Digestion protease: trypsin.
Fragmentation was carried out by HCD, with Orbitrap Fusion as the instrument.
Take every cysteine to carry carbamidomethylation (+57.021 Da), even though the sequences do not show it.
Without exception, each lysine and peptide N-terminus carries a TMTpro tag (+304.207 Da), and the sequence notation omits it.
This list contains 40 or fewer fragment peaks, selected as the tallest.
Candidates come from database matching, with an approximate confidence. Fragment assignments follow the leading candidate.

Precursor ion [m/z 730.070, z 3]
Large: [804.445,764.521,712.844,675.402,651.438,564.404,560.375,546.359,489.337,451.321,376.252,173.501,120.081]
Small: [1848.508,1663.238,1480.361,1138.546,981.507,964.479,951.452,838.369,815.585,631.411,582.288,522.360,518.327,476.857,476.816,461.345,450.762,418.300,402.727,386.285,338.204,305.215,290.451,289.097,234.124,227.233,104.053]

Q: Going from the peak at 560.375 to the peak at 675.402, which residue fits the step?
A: Observed difference: 115.027. Matching residue: asparagine (N) with deamidation. Residue mass: 115.027.

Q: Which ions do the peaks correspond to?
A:
451.321	y1
564.404	y2
651.438	y3
764.521	y4
376.252	b1
489.337	b2
560.375	b3
675.402	b4
804.445	b5
964.479	b6
461.345	a2
289.097	internal CQ
120.081	imm(F)
305.215	cleaved tag

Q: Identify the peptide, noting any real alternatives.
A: AIAN(+0.98)ECQANFISIK 99%

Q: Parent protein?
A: Transitional endoplasmic reticulum ATPase (Vcp, Q01853), residues 530 to 543.

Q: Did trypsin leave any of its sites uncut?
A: No missed sites.